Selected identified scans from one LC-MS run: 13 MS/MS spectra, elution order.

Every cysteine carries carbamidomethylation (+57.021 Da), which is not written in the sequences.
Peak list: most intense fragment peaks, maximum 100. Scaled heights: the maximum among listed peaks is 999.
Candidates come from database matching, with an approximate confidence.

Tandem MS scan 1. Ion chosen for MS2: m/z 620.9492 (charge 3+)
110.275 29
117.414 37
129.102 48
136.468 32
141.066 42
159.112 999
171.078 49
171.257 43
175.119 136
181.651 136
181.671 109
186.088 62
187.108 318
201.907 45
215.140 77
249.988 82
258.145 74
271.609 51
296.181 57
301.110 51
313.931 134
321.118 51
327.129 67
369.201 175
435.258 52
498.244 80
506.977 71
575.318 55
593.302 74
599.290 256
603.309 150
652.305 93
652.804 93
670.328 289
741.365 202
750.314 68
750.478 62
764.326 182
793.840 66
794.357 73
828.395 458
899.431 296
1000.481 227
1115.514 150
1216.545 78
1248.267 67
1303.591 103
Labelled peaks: 159.112 a_2, 175.119 y_1, 186.088 int AN, 187.108 b_2, 258.145 b_3, 369.201 y_3, 498.244 y_4, 599.290 y_5, 652.305 y_13 2+, 652.804 y_13 2+ iso1, 670.328 y_6, 741.365 y_7, 793.840 y_16-NH3 2+, 828.395 y_8, 899.431 y_9, 1000.481 y_10, 1115.514 y_11, 1216.545 y_12, 1303.591 y_13
First choice: SVANGESTDTASAATEGHR (secure)
Chemical formula: C72H117N25O33; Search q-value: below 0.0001; Source protein: Probable conserved Mce associated membrane protein (Rv0178, O07422); Organism: Mycobacterium tuberculosis; Residues the ladder does not order: S1-V2, N4-E6, G17-H18

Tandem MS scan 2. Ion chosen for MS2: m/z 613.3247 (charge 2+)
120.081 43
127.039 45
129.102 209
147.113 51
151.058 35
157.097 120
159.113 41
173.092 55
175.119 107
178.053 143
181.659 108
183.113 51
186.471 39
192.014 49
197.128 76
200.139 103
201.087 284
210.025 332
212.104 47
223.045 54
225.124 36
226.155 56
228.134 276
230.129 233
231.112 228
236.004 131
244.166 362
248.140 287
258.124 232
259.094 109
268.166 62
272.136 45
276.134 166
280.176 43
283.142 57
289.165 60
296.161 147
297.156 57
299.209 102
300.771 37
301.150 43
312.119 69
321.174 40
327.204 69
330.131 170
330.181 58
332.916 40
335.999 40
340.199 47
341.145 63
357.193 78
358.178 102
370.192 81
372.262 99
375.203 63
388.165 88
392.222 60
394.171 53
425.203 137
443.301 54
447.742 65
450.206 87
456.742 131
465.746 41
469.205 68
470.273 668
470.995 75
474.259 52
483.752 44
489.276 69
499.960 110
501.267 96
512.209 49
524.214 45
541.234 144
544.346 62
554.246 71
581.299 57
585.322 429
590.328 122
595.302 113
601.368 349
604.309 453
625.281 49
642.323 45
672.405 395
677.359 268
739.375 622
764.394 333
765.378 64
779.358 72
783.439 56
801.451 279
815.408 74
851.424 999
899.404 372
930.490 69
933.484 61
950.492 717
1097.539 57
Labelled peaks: 129.102 y_1-H2O, 147.113 y_1, 197.128 a_2, 225.124 b_2, 226.155 y_2-H2O, 244.166 y_2, 268.166 a_3, 296.161 b_3, 301.150 int AGTA, 312.119 int AEE-H2O, 330.131 int AEE, 372.262 y_3, 392.222 y_8-H2O 2+, 425.203 b_4, 443.301 y_4, 456.742 y_9-H2O 2+, 465.746 y_9 2+, 501.267 y_10 2+, 544.346 y_5, 554.246 b_5, 601.368 y_6, 625.281 b_6, 672.405 y_7, 783.439 y_8-H2O, 801.451 y_8, 930.490 y_9
First choice: [-17.0265]-QIAEEAGTAKPK (secure)
Chemical formula: C53H88N14O19; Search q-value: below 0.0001; Source protein: Probable transcriptional regulatory protein (Probably AsnC-family) (Rv3050c, I6XG13); Organism: Mycobacterium tuberculosis; Residues the ladder does not order: Q1-I2
Further peaks fit a co-eluting peptide: VGAVCPGDPTPR [z=2] - 157.097 b_2, 175.119 y_1, 228.134 b_3, 327.204 b_4, 470.273 y_4, 642.323 y_6, 739.375 y_7, 899.404 y_8

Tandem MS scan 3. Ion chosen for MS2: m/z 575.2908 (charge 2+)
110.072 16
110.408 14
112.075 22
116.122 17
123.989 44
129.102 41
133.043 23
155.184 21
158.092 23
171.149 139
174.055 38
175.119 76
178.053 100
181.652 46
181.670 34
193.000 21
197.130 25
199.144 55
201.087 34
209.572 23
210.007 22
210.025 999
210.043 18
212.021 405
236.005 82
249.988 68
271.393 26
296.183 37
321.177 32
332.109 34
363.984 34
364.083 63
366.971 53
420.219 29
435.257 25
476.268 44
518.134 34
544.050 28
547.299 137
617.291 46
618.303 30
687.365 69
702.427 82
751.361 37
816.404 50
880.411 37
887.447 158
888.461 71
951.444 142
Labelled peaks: 158.092 y_1-NH3, 171.149 a_2, 175.119 y_1, 199.144 b_2, 476.268 y_4, 687.365 y_6-CH4SO, 751.361 y_6, 816.404 y_7-CH4SO, 880.411 y_7, 887.447 y_8-CH4SO, 951.444 y_8
First choice: VVAEM[+15.9949]QAVMR (probable)
Chemical formula: C47H84N14O15S2; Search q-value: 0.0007; Source protein: ESX-1 secretion system protein EccCb1 (eccCb1, P9WNB1); Organism: Mycobacterium tuberculosis; Residues the ladder does not order: M5-Q6, A7-M9

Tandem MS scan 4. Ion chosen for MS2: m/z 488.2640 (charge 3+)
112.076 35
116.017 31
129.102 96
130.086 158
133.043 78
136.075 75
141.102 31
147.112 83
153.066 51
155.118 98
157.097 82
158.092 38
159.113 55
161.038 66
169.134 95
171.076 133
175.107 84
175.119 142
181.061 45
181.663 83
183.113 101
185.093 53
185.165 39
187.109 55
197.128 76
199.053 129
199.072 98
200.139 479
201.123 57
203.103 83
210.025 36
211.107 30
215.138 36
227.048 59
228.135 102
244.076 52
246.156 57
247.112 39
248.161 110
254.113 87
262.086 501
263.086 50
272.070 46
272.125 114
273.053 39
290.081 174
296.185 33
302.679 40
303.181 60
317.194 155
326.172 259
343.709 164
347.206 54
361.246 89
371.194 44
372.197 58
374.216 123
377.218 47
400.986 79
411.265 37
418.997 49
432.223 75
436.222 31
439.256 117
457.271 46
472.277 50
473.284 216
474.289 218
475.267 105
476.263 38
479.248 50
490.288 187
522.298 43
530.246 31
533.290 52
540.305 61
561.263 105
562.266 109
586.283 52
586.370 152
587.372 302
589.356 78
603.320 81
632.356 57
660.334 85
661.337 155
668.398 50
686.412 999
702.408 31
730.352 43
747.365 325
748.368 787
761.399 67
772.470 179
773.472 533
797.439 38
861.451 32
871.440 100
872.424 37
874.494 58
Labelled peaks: 158.092 y_1-NH3, 175.119 y_1, 246.156 y_2, 347.206 y_3, 372.197 b_7-H2O 2+, 475.267 y_4, 522.298 y_9 2+, 533.290 b_5, 603.320 y_5, 632.356 b_6, 761.399 b_7
First choice: GPQHLVEVQQTAR (probable)
Chemical formula: C62H103N21O20; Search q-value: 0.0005; Source protein: Probable phosphoglucomutase PgmA (Glucose phosphomutase) (PGM) (pgmA, I6Y2G3); Organism: Mycobacterium tuberculosis; Residues the ladder does not order: G1-H4
Further peaks fit a co-eluting peptide: CEPVELTK [z=2] - 147.112 y_1, 248.161 y_2, 290.081 b_2, 361.246 y_3, 490.288 y_4, 589.356 y_5, 686.412 y_6

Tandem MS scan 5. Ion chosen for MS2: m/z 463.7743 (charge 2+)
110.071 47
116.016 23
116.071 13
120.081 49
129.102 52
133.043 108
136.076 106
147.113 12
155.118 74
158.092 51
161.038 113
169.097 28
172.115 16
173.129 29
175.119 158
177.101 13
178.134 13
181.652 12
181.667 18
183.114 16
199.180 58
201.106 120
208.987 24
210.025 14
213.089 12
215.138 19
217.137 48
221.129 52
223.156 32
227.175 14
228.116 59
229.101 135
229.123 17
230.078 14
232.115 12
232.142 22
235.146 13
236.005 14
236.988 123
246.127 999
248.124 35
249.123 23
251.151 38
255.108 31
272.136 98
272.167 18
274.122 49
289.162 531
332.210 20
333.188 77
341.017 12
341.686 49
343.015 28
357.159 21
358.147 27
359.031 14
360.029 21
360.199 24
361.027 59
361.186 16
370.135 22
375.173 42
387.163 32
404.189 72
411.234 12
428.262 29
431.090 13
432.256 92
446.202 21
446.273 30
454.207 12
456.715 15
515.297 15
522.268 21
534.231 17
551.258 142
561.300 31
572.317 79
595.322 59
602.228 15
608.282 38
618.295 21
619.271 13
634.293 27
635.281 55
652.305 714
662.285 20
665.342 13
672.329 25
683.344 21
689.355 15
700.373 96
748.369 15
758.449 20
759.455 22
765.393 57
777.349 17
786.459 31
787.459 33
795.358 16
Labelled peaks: 158.092 y_1-NH3, 175.119 y_1, 199.180 a_2, 227.175 b_2, 232.142 y_2, 341.686 y_7-H2O 2+, 411.234 y_4-NH3, 428.262 y_4, 515.297 y_5, 572.317 y_6, 683.344 y_7-NH3, 700.373 y_7
First choice: LLQGSPVGR (probable)
Chemical formula: C40H71N13O12; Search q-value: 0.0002; Source protein: Conserved protein (Rv0862c, O53874); Organism: Mycobacterium tuberculosis; Residues the ladder does not order: P6-V7
Further peaks fit a co-eluting peptide: CITFDNR [z=2] - 274.122 b_2, 289.162 y_2, 375.173 b_3, 404.189 y_3, 551.258 y_4, 652.305 y_5, 765.393 y_6

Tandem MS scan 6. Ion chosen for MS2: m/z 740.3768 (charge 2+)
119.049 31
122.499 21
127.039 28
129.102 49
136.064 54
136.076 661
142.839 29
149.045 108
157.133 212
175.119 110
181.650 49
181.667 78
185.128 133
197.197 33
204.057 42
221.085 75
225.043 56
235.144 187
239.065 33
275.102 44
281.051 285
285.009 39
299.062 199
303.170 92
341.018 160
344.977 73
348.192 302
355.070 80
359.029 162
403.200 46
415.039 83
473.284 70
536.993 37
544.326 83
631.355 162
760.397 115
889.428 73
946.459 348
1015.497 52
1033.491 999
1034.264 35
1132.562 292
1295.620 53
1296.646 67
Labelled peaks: 136.076 immonium Y, 157.133 a_2, 175.119 y_1, 185.128 b_2, 348.192 b_3, 473.284 y_4, 544.326 y_5, 631.355 y_6, 760.397 y_7, 889.428 y_8, 946.459 y_9, 1033.491 y_10, 1132.562 y_11, 1295.620 y_12
First choice: ALYVSGEESAGQIR (secure)
Chemical formula: C63H102N18O23; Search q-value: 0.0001; Source protein: DNA repair protein RadA (radA, P9WHJ9); Organism: Mycobacterium tuberculosis; Residues the ladder does not order: A1-L2, G11-I13

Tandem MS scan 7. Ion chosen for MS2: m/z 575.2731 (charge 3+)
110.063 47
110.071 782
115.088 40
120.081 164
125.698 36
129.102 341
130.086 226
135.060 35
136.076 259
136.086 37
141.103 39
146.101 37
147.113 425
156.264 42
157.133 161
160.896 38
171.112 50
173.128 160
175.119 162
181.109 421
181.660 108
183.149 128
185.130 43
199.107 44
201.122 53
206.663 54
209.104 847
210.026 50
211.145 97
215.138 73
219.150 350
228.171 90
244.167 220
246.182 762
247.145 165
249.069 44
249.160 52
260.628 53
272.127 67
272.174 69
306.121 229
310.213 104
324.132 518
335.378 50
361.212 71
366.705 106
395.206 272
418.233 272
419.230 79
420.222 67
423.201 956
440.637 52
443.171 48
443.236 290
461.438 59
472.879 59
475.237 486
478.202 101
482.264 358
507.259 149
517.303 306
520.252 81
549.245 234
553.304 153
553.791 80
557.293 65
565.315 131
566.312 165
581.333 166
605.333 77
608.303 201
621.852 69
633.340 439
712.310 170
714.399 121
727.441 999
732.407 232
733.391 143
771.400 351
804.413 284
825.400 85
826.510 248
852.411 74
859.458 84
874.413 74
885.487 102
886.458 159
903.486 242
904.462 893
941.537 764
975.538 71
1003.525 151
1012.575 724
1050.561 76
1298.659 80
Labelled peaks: 110.071 immonium H, 136.076 immonium Y, 175.119 y_1, 420.222 y_4, 478.202 b_5, 507.259 y_5, 549.245 b_6, 608.303 y_6, 712.310 b_7, 825.400 b_8
First choice: [-17.0265]-QHTGAAYLQYTSGSTR (probable)
Chemical formula: C74H110N22O26; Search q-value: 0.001; Source protein: Long-chain-fatty-acid--AMP ligase FadD26 (fadD26, P9WQ43); Organism: Mycobacterium tuberculosis; Residues the ladder does not order: Q1-A5, Q9-Y10, G13-T15
Further peaks fit a co-eluting peptide: HADVPIVGDVK [z=2] - 147.113 y_1, 209.104 b_2, 246.182 y_2, 324.132 b_3, 361.212 y_3, 418.233 y_4, 423.201 b_4, 517.303 y_5, 520.252 b_5, 633.340 b_6, 727.441 y_7, 732.407 b_7, 826.510 y_8, 904.462 b_9, 941.537 y_9, 1003.525 b_10, 1012.575 y_10

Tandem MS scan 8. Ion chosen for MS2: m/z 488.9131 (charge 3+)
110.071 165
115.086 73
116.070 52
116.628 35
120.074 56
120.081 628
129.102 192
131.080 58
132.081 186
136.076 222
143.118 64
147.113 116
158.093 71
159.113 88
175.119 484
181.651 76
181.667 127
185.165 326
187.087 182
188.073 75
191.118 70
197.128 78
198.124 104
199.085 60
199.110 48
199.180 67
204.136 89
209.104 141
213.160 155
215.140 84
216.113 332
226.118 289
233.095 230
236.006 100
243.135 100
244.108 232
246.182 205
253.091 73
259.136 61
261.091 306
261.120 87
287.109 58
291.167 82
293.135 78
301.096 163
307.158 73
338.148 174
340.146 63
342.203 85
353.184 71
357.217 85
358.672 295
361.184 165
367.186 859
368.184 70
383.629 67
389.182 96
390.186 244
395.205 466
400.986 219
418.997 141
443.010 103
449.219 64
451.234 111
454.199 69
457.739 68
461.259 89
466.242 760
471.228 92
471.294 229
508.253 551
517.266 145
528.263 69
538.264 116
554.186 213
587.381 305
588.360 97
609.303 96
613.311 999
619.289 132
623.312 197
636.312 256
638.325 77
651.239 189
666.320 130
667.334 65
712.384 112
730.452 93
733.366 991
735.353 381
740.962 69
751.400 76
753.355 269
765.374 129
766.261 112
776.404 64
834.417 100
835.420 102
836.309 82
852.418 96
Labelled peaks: 110.071 immonium H, 120.081 immonium F, 136.076 immonium Y, 158.093 y_1-NH3, 175.119 y_1, 209.104 b_2, 226.118 b_4 2+, 307.158 y_5 2+, 338.148 b_3, 395.205 y_3, 449.219 y_4-NH3, 451.234 b_4, 466.242 y_4, 538.264 b_5, 609.303 b_6, 613.311 y_5, 638.325 a_7, 666.320 b_7, 712.384 y_6, 735.353 b_8-H2O, 753.355 b_8, 834.417 b_9-H2O, 835.420 b_9-H2O iso1, 852.418 b_9
First choice: AHELSAGSVFAGYR (secure)
Chemical formula: C65H97N19O20; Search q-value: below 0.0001; Source protein: Serine/threonine-protein kinase PknJ (pknJ, P9WI67); Organism: Mycobacterium tuberculosis; Residues the ladder does not order: A1-H2, G12-Y13
Further peaks fit a co-eluting peptide: GWPQFADR [z=2] - 244.108 b_2, 361.184 y_3, 508.253 y_4, 636.312 y_5, 733.366 y_6

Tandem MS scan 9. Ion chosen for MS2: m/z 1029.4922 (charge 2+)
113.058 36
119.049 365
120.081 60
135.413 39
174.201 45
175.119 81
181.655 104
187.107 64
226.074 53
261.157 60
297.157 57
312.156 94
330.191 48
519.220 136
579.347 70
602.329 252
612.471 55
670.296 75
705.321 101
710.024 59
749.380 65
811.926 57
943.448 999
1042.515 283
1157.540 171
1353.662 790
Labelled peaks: 120.081 immonium F, 175.119 y_1, 187.107 b_2, 297.157 b_4-H2O, 312.156 int PVD, 602.329 y_6, 705.321 b_7, 943.448 y_9, 1042.515 y_10, 1157.540 y_11, 1353.662 y_13
First choice: SVAGFNEPVDVPEDGGALER (probable)
Chemical formula: C88H136N24O33; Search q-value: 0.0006; Source protein: Conserved protein (Rv3773c, P72040); Organism: Mycobacterium tuberculosis; Residues the ladder does not order: S1-V2, A3-E7, P8-V9, P12-D14, G15-E19

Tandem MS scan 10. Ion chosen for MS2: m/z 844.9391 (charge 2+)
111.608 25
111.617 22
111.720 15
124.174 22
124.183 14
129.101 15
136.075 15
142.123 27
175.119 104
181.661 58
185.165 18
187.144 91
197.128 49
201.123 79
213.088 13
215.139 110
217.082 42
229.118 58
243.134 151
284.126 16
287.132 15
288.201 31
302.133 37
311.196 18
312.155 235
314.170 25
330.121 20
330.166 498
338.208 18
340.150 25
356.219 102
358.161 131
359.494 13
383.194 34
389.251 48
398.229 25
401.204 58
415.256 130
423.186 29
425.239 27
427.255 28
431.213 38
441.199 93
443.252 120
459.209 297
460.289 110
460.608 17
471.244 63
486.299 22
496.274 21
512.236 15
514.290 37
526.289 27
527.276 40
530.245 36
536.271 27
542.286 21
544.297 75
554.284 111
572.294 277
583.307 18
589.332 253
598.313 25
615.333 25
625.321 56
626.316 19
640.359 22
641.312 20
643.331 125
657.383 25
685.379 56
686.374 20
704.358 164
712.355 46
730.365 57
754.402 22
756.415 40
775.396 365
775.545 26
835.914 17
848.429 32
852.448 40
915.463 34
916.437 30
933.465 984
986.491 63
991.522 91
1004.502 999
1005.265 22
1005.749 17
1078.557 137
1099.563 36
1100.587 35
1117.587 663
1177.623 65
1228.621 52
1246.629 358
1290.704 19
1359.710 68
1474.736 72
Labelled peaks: 175.119 y_1, 187.144 a_2, 197.128 b_2-H2O, 201.123 int DL-CO, 215.139 b_2, 217.082 int TD, 229.118 int DL, 243.134 int LE, 284.126 int EAT-H2O, 288.201 y_2, 302.133 int EAT, 312.155 b_3-H2O, 314.170 int ELA, 330.166 b_3, 338.208 int LEL-H2O, 340.150 int DLE-H2O, 356.219 int LEL, 358.161 int DLE, 389.251 y_3, 401.204 int ELAS, 415.256 a_4, 425.239 b_4-H2O, 427.255 int LELA, 443.252 b_4, 459.209 int TDLE, 460.289 y_4, 471.244 int DLEL, 544.297 a_5, 554.284 b_5-H2O, 572.294 b_5, 589.332 y_5, 657.383 a_6, 685.379 b_6, 704.358 y_6, 756.415 b_7, 775.396 y_7, 916.437 y_9-NH3, 933.465 y_9, 986.491 y_10-H2O, 1004.502 y_10, 1117.587 y_11, 1228.621 y_12-H2O, 1246.629 y_12, 1359.710 y_13, 1474.736 y_14
First choice: ITDLELASAADEATLR (secure)
Chemical formula: C71H121N19O28; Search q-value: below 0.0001; Source protein: Phenolphthiocerol/phthiocerol polyketide synthase subunit C (ppsC, P96202); Organism: Mycobacterium tuberculosis; Residues the ladder does not order: I1-T2, S8-A9

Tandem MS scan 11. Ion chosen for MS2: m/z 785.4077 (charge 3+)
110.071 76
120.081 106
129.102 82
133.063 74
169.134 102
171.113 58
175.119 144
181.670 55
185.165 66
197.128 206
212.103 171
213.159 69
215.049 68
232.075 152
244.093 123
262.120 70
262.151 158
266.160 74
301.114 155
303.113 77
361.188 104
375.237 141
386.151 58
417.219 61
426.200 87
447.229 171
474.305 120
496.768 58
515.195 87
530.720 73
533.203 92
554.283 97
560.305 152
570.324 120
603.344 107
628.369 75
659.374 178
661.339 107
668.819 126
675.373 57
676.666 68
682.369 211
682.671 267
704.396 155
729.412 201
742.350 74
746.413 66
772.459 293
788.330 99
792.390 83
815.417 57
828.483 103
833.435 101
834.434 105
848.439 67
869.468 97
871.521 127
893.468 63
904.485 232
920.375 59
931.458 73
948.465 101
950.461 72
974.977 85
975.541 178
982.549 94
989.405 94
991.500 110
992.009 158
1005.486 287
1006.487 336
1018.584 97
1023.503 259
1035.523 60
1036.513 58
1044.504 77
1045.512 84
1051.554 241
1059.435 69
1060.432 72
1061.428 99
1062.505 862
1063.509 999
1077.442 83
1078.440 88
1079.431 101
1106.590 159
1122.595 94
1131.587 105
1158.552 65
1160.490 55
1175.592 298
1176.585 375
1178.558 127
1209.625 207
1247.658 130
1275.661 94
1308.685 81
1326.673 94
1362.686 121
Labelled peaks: 110.071 immonium H, 120.081 immonium F, 129.102 y_1-H2O, 266.160 b_2, 447.229 b_8 2+, 496.768 b_9 2+, 554.283 b_10 2+, 560.305 y_5, 659.374 y_6, 668.819 b_13 2+, 682.369 b_6, 742.350 b_14 2+, 772.459 y_7, 848.439 b_16 2+, 871.521 y_8, 893.468 b_8, 1018.584 y_9, 1036.513 y_20-NH3 2+, 1247.658 y_12, 1362.686 y_13
First choice: HKPTFAPNVDGGDFVIVINADK (probable)
Chemical formula: C107H164N28O32; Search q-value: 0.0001; Source protein: Large ribosomal subunit protein uL13 (rplM, P9WHE1); Organism: Mycobacterium tuberculosis; Residues the ladder does not order: H1-K2, P3-A6, P7-N8, G11-D13, I18-K22
Further peaks fit a co-eluting peptide: ACATEPTGMSAVLGGDETEVLSR [z=3] - 175.119 y_1, 232.075 b_2, 262.151 y_2, 303.113 b_3, 375.237 y_3, 474.305 y_4, 533.203 b_5, 603.344 y_5, 704.396 y_6, 833.435 y_7, 948.465 y_8, 1005.486 y_9, 1062.505 y_10, 1175.592 y_11

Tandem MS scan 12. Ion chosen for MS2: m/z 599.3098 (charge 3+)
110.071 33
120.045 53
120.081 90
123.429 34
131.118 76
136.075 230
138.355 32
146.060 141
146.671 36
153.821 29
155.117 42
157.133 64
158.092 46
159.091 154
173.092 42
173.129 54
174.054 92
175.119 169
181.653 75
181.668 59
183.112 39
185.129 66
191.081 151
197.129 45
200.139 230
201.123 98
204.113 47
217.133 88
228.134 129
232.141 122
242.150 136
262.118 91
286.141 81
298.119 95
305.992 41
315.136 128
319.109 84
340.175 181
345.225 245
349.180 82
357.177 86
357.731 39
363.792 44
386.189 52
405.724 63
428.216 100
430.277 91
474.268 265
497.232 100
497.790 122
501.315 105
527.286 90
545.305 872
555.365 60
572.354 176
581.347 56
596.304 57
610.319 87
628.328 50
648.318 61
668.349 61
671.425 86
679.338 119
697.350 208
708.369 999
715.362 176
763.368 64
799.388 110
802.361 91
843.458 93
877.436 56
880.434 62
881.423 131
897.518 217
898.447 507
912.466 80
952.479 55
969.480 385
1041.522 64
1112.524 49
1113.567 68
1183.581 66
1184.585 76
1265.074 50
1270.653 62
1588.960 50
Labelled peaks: 120.081 immonium F, 158.092 y_1-NH3, 159.091 immonium W, 175.119 y_1, 298.119 b_2-NH3, 430.277 y_4, 497.790 y_10 2+, 501.315 y_5, 572.354 y_6, 610.319 y_13-H2O 2+, 671.425 y_7, 802.361 b_7, 897.518 y_9
First choice: WQPFEGGPPEVAAALAR (probable)
Chemical formula: C83H122N22O23; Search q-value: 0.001; Source protein: Phenolphthiocerol/phthiocerol polyketide synthase subunit A (ppsA, P9WQE7); Organism: Mycobacterium tuberculosis; Residues the ladder does not order: W1-G7, P9-E10, A14-A16

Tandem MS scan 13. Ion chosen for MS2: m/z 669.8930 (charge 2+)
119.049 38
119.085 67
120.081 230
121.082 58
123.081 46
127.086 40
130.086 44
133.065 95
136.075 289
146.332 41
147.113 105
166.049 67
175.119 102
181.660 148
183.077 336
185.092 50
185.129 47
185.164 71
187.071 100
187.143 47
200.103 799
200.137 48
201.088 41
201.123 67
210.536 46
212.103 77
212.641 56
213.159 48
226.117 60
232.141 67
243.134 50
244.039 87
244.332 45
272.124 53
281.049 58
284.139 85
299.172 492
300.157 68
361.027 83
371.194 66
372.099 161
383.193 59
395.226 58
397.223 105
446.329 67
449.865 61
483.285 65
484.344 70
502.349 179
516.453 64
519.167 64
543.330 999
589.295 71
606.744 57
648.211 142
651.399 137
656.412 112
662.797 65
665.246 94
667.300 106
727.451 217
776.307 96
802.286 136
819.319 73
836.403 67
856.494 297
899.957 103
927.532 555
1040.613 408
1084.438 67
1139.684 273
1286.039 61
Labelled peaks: 130.086 y_1-NH3, 147.113 y_1, 183.077 b_2-NH3, 185.129 int LA, 185.164 int VL-CO, 200.103 b_2, 201.088 int AE, 213.159 int VL, 272.124 int AEA, 284.139 int PW, 299.172 b_3, 395.226 b_4-NH3, 397.223 int LPW, 543.330 y_4, 656.412 y_5, 727.451 y_6, 856.494 y_7, 927.532 y_8, 1040.613 y_9, 1139.684 y_10
First choice: AQVLAEALPWLK (secure)
Chemical formula: C64H103N15O16; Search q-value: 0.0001; Source protein: Acetylglutamate kinase (argB, P9WQ01); Organism: Mycobacterium tuberculosis; Residues the ladder does not order: A1-Q2, P9-L11

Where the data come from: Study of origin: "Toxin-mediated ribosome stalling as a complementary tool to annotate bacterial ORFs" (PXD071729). Biological source: Mycobacterium tuberculosis H37Rv. The protease used was trypsin. Spectrometer: Orbitrap Eclipse.